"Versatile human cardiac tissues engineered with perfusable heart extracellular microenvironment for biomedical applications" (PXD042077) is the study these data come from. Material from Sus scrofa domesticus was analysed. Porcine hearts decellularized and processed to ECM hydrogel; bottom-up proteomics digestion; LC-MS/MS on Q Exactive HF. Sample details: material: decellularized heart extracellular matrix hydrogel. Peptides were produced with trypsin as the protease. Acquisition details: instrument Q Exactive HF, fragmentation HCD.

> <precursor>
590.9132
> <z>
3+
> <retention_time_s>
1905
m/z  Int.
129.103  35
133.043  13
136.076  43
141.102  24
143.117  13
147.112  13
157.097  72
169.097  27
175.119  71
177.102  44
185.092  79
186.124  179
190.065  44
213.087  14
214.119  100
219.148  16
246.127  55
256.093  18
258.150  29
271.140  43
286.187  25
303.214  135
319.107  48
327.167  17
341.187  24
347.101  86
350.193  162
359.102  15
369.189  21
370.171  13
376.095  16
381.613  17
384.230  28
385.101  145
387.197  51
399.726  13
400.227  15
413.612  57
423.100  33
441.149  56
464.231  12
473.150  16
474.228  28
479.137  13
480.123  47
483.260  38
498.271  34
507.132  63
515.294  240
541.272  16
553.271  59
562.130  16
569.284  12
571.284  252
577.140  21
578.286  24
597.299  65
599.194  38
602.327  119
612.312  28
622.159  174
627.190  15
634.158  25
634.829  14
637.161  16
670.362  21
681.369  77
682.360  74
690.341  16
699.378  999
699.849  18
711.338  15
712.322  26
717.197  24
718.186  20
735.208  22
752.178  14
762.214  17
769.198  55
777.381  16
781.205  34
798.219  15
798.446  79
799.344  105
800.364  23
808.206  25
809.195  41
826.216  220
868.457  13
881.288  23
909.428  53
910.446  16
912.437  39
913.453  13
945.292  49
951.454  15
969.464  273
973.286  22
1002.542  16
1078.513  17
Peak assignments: 129.103 -> y1-H2O | 133.043 -> immonium C(cam) | 147.112 -> y1 | 157.097 -> int. PS-CO | 185.092 -> int. PS | 190.065 -> a1 | 213.087 -> int. PD | 258.150 -> y4++ | 286.187 -> y2-NH3 | 303.214 -> y2 | 319.107 -> a2 | 341.187 -> y6-H2O++ | 347.101 -> b2 | 350.193 -> y6++ | 369.189 -> int. PDR | 399.726 -> y7++ | 400.227 -> y3-H2O | 423.100 -> int. C[+57.0215]DM[+15.9949] | 479.137 -> a3 | 480.123 -> int. C[+57.0215]DM[+15.9949]G | 498.271 -> y4-NH3 | 507.132 -> b3 | 515.294 -> y4 | 553.271 -> int. PSPDR | 602.327 -> y5 | 622.159 -> b4 | 681.369 -> y6-H2O | 699.378 -> y6 | 762.214 -> b6-CH4SO | 769.198 -> b5 | 798.219 -> a6 | 798.446 -> y7 | 808.206 -> b6-H2O | 826.216 -> b6 | 945.292 -> a7 | 973.286 -> b7 | 1002.542 -> y9
Matches:
  [+57.0215]-C[+57.0215]EC[+57.0215]DM[+15.9949]GFVPSPDRK (90%)
Molecular formula: C71H111N21O26S3 | Calculated monoisotopic mass: 1769.7171 Da | Error: +0.4 ppm | Cleavages seen: 11 of 13 | Order not fixed by the main ion series: C1-E2, P11-D12